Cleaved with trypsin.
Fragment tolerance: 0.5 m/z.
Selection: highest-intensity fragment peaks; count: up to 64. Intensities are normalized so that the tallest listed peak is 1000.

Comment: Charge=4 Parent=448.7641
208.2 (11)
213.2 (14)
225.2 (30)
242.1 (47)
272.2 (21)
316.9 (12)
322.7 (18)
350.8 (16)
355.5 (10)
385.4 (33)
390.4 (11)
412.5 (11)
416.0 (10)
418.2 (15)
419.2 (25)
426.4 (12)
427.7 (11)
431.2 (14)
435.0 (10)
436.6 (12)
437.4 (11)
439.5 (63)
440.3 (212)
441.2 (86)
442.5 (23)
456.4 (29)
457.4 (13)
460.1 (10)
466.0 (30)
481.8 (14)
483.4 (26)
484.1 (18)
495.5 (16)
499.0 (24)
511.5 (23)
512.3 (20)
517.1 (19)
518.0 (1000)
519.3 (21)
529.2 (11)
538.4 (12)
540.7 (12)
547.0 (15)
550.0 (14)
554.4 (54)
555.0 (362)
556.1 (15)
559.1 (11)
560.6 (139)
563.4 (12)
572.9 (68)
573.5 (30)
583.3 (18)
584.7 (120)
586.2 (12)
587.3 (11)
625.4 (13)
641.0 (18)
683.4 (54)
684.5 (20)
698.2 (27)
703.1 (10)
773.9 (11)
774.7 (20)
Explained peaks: y7(2+) (419.2), y8(2+) +K (483.4), y10(2+) +SD (584.7), y12(2+) +NI (698.2), y14(3+) +GV (518.0), y15(3+) +Q (560.6), b2 +LQ (242.1), y4-H2O (440.3), y6-NH3 (683.4), b2-NH3 (225.2), y4-H2O 13C (441.2), y6-NH3 13C (684.5)
Possible sequences:
#1 LQGVNISDKHIEVIVK | firm, 99%
PTMs: none | Chemical formula: C80H138N22O24 | Theoretical neutral mass: 1791.0254 Da | Cleavages seen: 6 of 15 | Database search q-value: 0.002 | Observed mass: 1791.027 Da | Stretches of unproven order: G3-V4, N5-I6, S7-D8, H10-K16